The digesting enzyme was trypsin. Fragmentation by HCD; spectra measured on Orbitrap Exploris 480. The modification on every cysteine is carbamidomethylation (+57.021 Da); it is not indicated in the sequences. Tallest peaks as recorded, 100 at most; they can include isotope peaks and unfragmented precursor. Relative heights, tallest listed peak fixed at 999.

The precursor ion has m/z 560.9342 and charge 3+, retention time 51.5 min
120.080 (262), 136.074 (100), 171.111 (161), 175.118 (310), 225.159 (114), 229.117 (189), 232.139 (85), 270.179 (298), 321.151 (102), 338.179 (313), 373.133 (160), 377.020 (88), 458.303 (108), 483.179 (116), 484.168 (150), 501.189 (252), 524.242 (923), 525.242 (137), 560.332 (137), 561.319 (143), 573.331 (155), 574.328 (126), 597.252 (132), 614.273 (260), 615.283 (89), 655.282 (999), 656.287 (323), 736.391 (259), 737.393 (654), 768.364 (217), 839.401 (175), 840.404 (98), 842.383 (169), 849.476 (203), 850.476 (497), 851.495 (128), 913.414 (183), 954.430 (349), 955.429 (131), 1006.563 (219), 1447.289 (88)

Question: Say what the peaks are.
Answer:
175.12: y1 +R
338.18: y2 +Y
524.24: y4 +GE
655.28: y5 +M
768.36: y6 +L
839.40: y7 +A
954.43: y8 +D
373.13: b3 +QDE
501.19: b4 +Q
614.27: b5 +I
842.38: b7 +ID
913.41: b8 +A
321.15: y2-NH3
483.18: b4-H2O
484.17: b4-NH3
597.25: b5-NH3
229.12: int(ID)
136.07: imm Y
525.24: y4 13C
656.29: y5 13C
840.40: y7 13C
955.43: y8 13C

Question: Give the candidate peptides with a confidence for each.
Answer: QDEQIIDALMGEYR - very strong, 99%
Further peaks fit a co-eluting peptide: LGVLYDLLGR, charge 2, m/z 559.83; its peaks: b2 171.11, y2 232.14, b3 270.18, y4 458.30, y5 573.33, y6 736.39, y7 849.48